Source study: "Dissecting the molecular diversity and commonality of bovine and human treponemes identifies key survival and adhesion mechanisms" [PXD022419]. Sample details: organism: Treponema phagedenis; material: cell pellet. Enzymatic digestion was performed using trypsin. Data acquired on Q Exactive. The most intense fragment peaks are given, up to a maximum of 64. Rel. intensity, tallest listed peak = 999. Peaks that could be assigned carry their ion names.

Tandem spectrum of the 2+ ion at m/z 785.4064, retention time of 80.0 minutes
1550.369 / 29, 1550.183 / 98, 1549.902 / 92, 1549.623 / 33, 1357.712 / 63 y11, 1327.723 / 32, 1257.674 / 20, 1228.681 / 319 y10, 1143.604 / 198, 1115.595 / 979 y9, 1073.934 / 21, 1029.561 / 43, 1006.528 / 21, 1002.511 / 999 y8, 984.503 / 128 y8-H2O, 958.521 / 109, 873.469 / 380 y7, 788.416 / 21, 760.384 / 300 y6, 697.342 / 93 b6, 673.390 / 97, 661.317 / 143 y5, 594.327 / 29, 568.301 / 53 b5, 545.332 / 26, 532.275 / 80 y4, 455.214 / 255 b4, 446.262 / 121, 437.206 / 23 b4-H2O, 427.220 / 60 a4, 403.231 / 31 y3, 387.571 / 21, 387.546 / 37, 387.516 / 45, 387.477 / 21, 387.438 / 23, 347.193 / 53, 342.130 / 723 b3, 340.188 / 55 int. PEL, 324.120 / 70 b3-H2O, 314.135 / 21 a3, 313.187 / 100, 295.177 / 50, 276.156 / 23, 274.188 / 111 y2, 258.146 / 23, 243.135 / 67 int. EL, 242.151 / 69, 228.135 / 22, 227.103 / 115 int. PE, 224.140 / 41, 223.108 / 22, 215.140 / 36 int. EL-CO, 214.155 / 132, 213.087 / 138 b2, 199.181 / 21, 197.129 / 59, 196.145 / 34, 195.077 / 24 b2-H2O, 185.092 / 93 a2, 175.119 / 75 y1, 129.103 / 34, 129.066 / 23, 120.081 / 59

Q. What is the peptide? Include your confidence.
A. {"DPELIELVEEEVR": "99%"}